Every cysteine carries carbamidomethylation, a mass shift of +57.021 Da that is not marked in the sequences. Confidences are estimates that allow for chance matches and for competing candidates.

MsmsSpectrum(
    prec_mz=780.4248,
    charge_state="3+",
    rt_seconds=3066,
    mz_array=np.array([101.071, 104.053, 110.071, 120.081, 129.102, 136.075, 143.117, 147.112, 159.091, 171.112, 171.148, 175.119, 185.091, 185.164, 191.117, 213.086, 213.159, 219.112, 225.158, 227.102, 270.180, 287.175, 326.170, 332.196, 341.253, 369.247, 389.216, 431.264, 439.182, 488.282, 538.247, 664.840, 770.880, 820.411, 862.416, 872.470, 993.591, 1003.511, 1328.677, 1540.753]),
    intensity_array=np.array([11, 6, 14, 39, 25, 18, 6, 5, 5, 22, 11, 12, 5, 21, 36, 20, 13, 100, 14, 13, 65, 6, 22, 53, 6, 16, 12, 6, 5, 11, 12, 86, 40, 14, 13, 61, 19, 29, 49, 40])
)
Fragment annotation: y1+ +R (175.12); y7+ (872.47); y8+ +M (1003.51); y11+ +PEV (1328.68); y11++ (664.84); y13+ +PD (1540.75); y13++ (770.88); y14++ +V (820.41); b2+ +AF (219.11); b3+ +L (332.20); b4+ +V (431.26); b5+ +G (488.28); a2+ (191.12); int(GI-CO) (143.12); int(GI) (171.11); int(PS) (185.09); int(LV-CO) (185.16); int(PD) (213.09); int(LV) (213.16); int(PE) (227.10); int(LVG) (270.18); int(PEV) (326.17); int(VGIV) (369.25); int(PDPE) (439.18); int(PDPEV) (538.25); Imm-Q (101.07); Imm-M (104.05); Imm-F (120.08); Imm-W (159.09)
Putative peptide: AFLVGIVVPDPEVMPSWAQKR [very high]
PTMs: none
Theoretical neutral mass: 2338.2508 Da
Matched intensity: 85%
Protein: Long-chain-fatty-acid--CoA ligase 6 (ACSL6, Q9UKU0)
Measured neutral mass: 2338.253 Da
Order taken from the database: A1-F2, I6-V7, P9-D10, P11-V13, P15-K20

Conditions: The sample is from Homo sapiens. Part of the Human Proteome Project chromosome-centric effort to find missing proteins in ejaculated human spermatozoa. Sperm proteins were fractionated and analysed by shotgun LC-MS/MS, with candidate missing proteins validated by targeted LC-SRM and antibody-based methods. The sample: material: ejaculated spermatozoa. The digesting enzyme was trypsin. The peptide ions were fragmented by HCD.